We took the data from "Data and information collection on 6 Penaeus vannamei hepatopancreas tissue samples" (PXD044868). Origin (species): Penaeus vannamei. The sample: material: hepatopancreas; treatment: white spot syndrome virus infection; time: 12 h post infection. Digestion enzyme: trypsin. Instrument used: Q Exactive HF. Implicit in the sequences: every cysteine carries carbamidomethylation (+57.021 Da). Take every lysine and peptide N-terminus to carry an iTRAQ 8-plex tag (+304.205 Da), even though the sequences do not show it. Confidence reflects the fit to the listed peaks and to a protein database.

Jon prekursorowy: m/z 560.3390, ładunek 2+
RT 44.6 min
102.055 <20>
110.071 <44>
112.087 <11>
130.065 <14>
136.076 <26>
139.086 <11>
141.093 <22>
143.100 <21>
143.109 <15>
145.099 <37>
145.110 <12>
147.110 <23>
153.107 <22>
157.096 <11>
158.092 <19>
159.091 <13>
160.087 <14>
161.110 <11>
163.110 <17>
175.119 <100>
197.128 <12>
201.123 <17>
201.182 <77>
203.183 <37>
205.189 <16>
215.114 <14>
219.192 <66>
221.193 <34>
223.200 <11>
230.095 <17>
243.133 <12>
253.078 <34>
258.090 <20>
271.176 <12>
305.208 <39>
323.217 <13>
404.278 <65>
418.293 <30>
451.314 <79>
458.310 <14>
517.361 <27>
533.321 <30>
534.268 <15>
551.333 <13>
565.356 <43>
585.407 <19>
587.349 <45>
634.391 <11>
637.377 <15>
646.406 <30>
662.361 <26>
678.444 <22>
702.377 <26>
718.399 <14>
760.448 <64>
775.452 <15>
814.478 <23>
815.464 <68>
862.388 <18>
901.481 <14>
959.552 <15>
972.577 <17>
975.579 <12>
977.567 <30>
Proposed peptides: {"LDEIIGR": "fairly high"}
Modified residues: only the fixed ones
Chemical formula: C42[13C]7H86N13[15N]O15
Calculated mass: 1118.6602 Da
Error: +2.9 ppm
Matched intensity: 21%
From protein: Lectin, mannose-binding, 1 (C7M84_019072, A0A423SFQ4)
Location: 329-335
Species: Penaeus vannamei
Observed mass: 1118.663 Da
Order taken from the database: I5-G6
Identified fragments: y1 +R 175.119; y4 +IIG 458.310; y5 +E 587.349; y6 +D 702.377; b1 +L 418.293; b2 +D 533.321; b3 +E 662.361; b4 +I 775.452; y1-NH3 158.092; y2-NH3 215.114; precursor-H2O²⁺ 551.333; immonium E 102.055; immonium R-NH3 112.087